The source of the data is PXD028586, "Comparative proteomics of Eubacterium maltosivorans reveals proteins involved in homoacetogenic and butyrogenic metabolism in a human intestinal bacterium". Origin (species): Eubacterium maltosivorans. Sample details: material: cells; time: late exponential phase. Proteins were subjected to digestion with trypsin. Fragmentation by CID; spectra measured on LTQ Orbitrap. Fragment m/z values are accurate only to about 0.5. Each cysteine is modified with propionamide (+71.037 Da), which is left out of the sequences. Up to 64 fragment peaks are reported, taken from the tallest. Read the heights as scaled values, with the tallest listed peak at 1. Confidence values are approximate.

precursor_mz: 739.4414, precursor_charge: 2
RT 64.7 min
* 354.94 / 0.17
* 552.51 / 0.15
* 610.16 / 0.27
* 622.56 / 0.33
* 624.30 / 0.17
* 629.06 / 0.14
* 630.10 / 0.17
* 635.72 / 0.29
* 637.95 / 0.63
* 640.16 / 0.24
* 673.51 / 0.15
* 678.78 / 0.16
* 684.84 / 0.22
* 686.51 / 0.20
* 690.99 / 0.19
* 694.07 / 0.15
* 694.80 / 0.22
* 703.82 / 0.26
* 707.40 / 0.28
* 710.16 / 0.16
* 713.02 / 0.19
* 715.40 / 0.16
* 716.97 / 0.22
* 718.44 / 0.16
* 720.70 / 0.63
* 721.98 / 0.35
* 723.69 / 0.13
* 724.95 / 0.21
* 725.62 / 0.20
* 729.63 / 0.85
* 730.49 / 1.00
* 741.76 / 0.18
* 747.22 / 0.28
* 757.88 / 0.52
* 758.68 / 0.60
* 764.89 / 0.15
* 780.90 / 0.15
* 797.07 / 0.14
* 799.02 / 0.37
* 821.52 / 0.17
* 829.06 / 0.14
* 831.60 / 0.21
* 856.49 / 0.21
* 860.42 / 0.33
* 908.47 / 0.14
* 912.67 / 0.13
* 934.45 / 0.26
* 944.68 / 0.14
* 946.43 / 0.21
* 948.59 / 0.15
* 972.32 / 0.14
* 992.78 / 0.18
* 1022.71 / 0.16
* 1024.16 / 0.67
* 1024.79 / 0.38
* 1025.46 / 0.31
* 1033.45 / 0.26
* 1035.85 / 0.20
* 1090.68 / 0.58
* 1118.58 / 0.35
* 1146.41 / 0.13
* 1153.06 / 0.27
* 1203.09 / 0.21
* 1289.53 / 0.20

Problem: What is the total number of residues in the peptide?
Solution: Peptide length = 17 residues.

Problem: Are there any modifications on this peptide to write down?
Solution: The answer is no.

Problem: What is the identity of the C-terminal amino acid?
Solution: Residue: alanine (A).

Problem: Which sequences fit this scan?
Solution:
* VLLKPAGPGTGVIAGGA (0.99)

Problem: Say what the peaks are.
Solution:
mz,ion
856.49,y11
1024.79,y13
622.56,b6
934.45,b10
1090.68,b12
637.95,b14^2
730.49,prec-H2O^2